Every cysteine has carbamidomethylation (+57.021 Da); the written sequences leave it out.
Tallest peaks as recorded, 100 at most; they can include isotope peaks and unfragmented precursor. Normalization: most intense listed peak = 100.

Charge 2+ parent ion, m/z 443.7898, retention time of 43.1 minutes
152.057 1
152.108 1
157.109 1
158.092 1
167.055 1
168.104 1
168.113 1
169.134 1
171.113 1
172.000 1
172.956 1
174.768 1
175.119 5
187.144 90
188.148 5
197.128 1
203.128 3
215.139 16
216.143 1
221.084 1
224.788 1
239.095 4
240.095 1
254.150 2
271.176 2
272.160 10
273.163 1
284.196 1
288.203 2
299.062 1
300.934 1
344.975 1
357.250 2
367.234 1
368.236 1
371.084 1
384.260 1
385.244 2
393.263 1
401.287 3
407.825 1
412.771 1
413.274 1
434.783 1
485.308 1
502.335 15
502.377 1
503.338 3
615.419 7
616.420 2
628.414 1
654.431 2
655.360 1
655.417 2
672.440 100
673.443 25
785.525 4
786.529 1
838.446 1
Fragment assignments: y1 (175.119); y2 (288.203); y3 (401.287); y4 (502.335); y5 (615.419); y6 (672.440); y7 (785.525); y7++ (393.263); b2 (215.139); b3 (272.160); b4 (385.244); y1-H2O (157.109); y1-NH3 (158.092); y2-NH3 (271.176); y3-NH3 (384.260); y4-NH3 (485.308); y6-H2O (654.431); y6-NH3 (655.417); b2-H2O (197.128); b3-H2O (254.150); b4-H2O (367.234); a2 (187.144); a4 (357.250); prec-H2O++ (434.783); int(LG) (171.113); int(LGL) (284.196); a2 M+1 (188.148); b2 M+1 (216.143); b3 M+1 (273.163); b4-H2O M+1 (368.236); y4 M+1 (503.338); y5 M+1 (616.420); y6 M+1 (673.443); y7 M+1 (786.529)
Rank 1: TLGLTIIR, probability 95%
Chemical formula: C40H75N11O11; Theoretical neutral mass: 885.5648 Da; Mass error: +0.3 ppm; Cleavages seen: 7 of 7; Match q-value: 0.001; Residues whose order the peaks leave open: none

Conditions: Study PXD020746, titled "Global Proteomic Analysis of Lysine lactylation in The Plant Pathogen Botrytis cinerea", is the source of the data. Mycelia grown in YEPD, lysed in urea buffer, TCA/acetone precipitated, trypsin digested, high-pH reverse-phase fractionated, anti-lactyllysine immunoaffinity enriched; nanoLC C18 reversed-phase, Q Exactive Orbitrap data-dependent MS/MS. Experimental condition: organism: Botrytis cinerea; strain: B05.10; material: mycelium; genotype: wild type; medium: YEPD; extract: anti-lactyllysine enriched tryptic peptides. The digesting enzyme was trypsin. Instrument: Q Exactive HF, HCD.